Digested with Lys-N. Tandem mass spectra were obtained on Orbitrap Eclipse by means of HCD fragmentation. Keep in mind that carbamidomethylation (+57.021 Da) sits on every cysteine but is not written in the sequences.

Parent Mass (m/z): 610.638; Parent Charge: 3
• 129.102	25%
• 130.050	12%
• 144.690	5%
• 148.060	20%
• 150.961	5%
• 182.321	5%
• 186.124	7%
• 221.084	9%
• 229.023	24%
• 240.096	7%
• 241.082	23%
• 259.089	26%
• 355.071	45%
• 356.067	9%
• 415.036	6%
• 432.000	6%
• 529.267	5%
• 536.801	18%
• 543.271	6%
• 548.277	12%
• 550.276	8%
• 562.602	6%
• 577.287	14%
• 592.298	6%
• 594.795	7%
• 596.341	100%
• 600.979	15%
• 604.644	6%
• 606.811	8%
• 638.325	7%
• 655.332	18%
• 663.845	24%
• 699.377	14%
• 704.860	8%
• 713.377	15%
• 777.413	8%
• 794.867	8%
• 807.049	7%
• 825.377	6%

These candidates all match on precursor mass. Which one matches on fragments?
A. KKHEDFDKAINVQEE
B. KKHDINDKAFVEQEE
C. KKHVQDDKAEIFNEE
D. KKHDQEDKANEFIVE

A, i.e. KKHEDFDKAINVQEE. Matched b and y ions: 7 for A, 4 for B, 3 for C and 2 for D.

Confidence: firm
What each peak is:
  148.060 y1
  129.102 b2(2+)
  638.325 b5
  550.276 b9(2+)
  663.845 b11(2+)
  713.377 b12(2+)
  777.413 b13(2+)
  130.050 y1-H2O
  259.089 y2-H2O
  655.332 b11-NH3(2+)
  704.860 b12-NH3(2+)